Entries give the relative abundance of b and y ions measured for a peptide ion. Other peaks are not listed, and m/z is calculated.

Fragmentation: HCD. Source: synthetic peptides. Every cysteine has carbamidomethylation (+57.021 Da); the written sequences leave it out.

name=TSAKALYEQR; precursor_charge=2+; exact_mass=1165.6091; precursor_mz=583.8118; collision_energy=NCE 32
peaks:
175.119 [600] "y1",
189.087 [900] "b2",
260.124 [200] "b3",
303.178 [2400] "y2",
388.219 [500] "b4",
432.220 [700] "y3",
454.253 [2400] "y7 2+",
459.256 [1700] "b5",
489.772 [1700] "y8 2+",
533.288 [1400] "y9 2+",
572.340 [500] "b6",
595.283 [3101] "y4",
708.367 [4800] "y5",
735.404 [200] "b7",
779.405 [10000] "y6",
864.446 [200] "b8",
907.500 [1899] "y7",
978.537 [1400] "y8"

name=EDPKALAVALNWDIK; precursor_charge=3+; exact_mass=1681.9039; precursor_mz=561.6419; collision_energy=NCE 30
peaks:
147.113 [1899] "y1",
245.077 [800] "b2",
260.197 [3601] "y2",
363.195 [200] "b7 2+",
375.224 [1700] "y3",
394.719 [300] "y6 2+",
412.729 [600] "b8 2+",
430.237 [200] "y7 2+",
541.262 [300] "b5",
561.303 [4399] "y4",
561.811 [600] "b11 2+",
654.346 [900] "b6",
671.398 [200] "y12 2+",
675.346 [10000] "y5",
719.924 [900] "y13 2+",
725.383 [4500] "b7",
788.430 [7700] "y6",
824.451 [2500] "b8",
859.467 [8799] "y7",
895.488 [2600] "b9",
958.536 [1200] "y8",
1029.573 [300] "y9"

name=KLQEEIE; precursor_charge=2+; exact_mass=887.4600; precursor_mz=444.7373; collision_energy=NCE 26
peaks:
148.060 [10000] "y1",
242.186 [400] "b2",
261.145 [1500] "y2",
314.669 [500] "b5 2+",
370.245 [700] "b3",
499.287 [800] "b4",
628.330 [6899] "b5",
741.414 [6499] "b6"

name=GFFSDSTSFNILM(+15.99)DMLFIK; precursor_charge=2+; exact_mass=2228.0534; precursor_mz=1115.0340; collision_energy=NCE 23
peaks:
147.113 [3101] "y1",
205.097 [1100] "b2",
260.197 [4199] "y2",
352.166 [2300] "b3",
407.265 [6001] "y3",
439.198 [1200] "b4",
520.349 [2000] "y4",
554.225 [2300] "b5",
641.257 [2100] "b6",
651.390 [1100] "y5",
742.304 [2300] "b7",
766.417 [1600] "y6",
829.336 [1400] "b8",
913.452 [4800] "y7",
939.455 [1600] "y16 2+",
976.405 [1600] "b9",
1012.989 [2500] "y17 2+",
1026.536 [10000] "y8",
1090.448 [1100] "b10",
1139.620 [3101] "y9",
1203.532 [2700] "b11",
1253.663 [5498] "y10",
1316.616 [400] "b12",
1400.732 [3201] "y11",
1487.764 [3899] "y12",
1588.811 [1600] "y13",
1675.843 [900] "y14",
1790.870 [200] "y15"

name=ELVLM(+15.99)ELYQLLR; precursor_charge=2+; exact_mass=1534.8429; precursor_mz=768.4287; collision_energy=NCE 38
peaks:
175.119 [4299] "y1",
243.134 [10000] "b2",
288.203 [1600] "y2",
342.202 [1899] "b3",
401.287 [1500] "y3",
455.286 [300] "b4",
529.346 [1700] "y4",
602.322 [200] "b5",
692.409 [3401] "y5",
805.493 [2600] "y6",
934.536 [3799] "y7",
1081.571 [800] "y8",
1194.655 [400] "y9"

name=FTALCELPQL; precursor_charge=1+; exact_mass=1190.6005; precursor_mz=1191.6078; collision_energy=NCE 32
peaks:
260.160 [600] "y2",
320.160 [1500] "b3",
357.213 [10000] "y3",
433.245 [1600] "b4",
470.297 [1899] "y4",
593.275 [1000] "b5",
722.318 [3000] "b6",
835.402 [800] "b7"

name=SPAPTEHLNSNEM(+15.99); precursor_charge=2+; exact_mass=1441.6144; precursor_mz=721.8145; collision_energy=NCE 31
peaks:
166.053 [7700] "y1",
185.092 [10000] "b2",
256.129 [8198] "b3",
295.096 [2500] "y2",
353.182 [300] "b4",
409.139 [1000] "y3",
454.230 [200] "b5",
474.233 [500] "b9 2+",
496.171 [1000] "y4",
517.749 [400] "b10 2+",
574.770 [700] "b11 2+",
583.272 [500] "b6",
594.253 [1500] "y10 2+",
610.214 [600] "y5",
629.772 [400] "y11 2+",
639.291 [1500] "b12 2+",
678.298 [1000] "y12 2+",
720.331 [1000] "b7",
723.298 [400] "y6",
833.415 [1500] "b8",
860.357 [600] "y7",
947.458 [1700] "b9",
989.399 [300] "y8",
1034.490 [900] "b10",
1090.447 [400] "y9",
1148.533 [1600] "b11",
1187.500 [4399] "y10",
1258.537 [1300] "y11",
1277.576 [1899] "b12"

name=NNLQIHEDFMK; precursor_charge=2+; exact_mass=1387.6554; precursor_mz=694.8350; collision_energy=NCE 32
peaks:
147.113 [4299] "y1",
229.093 [10000] "b2",
278.153 [1801] "y2",
342.177 [6001] "b3",
425.222 [1100] "y3",
470.236 [900] "b4",
540.249 [2700] "y4",
580.792 [600] "y9 2+",
669.291 [2500] "y5",
806.350 [7700] "y6",
919.434 [5498] "y7",
1047.493 [4199] "y8",
1111.517 [2400] "b9",
1160.577 [2100] "y9"

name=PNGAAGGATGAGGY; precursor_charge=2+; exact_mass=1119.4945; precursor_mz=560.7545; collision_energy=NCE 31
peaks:
182.081 [10000] "y1",
212.103 [800] "b2",
239.103 [4399] "y2",
269.124 [1100] "b3",
296.124 [2600] "y3",
340.162 [2800] "b4",
367.161 [700] "y4",
411.199 [900] "b5",
424.183 [700] "y5",
468.220 [800] "b6",
525.230 [1600] "y6",
596.267 [1300] "y7",
697.326 [500] "b9",
754.348 [1500] "b10",
825.385 [600] "b11",
882.406 [500] "b12",
939.428 [1000] "b13"

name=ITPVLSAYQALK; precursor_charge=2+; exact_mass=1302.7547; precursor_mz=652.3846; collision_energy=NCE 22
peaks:
215.139 [700] "b2",
411.260 [100] "b4",
524.344 [200] "b5",
545.319 [10000] "y10 2+",
595.843 [400] "y11 2+",
622.356 [100] "y5",
693.393 [100] "y6",
780.425 [500] "y7",
893.509 [500] "y8",
1089.630 [900] "y10"

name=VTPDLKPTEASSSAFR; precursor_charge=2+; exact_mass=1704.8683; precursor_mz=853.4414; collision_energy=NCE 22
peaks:
201.123 [300] "b2",
413.203 [300] "b4",
526.287 [1500] "b5",
590.801 [400] "y11 2+",
647.344 [1801] "y12 2+",
654.382 [800] "b6",
725.358 [200] "y7",
753.383 [10000] "y14 2+",
803.907 [600] "y15 2+",
1052.501 [4900] "y10",
1180.596 [700] "y11",
1293.680 [200] "y12"